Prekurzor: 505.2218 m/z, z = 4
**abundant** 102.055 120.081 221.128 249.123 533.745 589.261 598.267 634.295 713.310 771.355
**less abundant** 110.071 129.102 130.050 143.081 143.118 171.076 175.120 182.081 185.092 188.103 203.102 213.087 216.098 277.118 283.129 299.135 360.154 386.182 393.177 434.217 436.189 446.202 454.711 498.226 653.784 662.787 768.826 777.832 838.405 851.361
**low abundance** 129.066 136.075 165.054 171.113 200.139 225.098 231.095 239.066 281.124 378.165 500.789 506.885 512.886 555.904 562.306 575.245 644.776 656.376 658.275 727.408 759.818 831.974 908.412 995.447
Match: NTTFETEEASHHEAC[Carbamidomethyl]VR - 99%
PTMs: carbamidomethylation on C15
Molecular formula: C82H124N26O32S
Precursor error: -0.7 ppm
Matched intensity: 76%
Backbone bonds with an ion: 13 of 16
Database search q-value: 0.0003
Organism: Homo sapiens
Precursor neutral mass: 2016.858 Da
Stretches of unproven order: N1-T2, E13-A14, C15-V16
Peaks accounted for:
598.267	y10++
771.355	y6+
102.055	immonium E
533.745	y9++
221.128	TF-CO internal
120.081	immonium F
713.310	y12++
589.261	y10-H2O++
634.295	y5+
249.123	TF internal
662.787	y11++
777.832	y13++
498.226	y8++
454.711	y7++
216.098	b2+
110.071	immonium H
188.103	a2+
386.182	y6++
768.826	y13-H2O++
653.784	y11-H2O++
277.118	FE internal
299.135	b3-H2O+
203.102	TT internal
851.361	y14++
185.092	TT-H2O internal
213.087	ET-H2O internal
434.217	y3+
360.154	TFE-H2O internal
175.120	y1+
446.202	b4-H2O+
231.095	ET internal
225.098	SH internal
908.412	y7+
995.447	y8+
378.165	TFE internal
575.245	b5-H2O+

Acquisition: The analysed material came from Homo sapiens. Sample details: material: prefrontal cortex, sarkosyl-insoluble filament extract; clinical group: FTLD-TDP type C; extract: sarkosyl-insoluble, chymotrypsin digest; fraction: 1. The digesting enzyme was chymotrypsin. Acquisition details: instrument Q Exactive Plus, fragmentation HCD.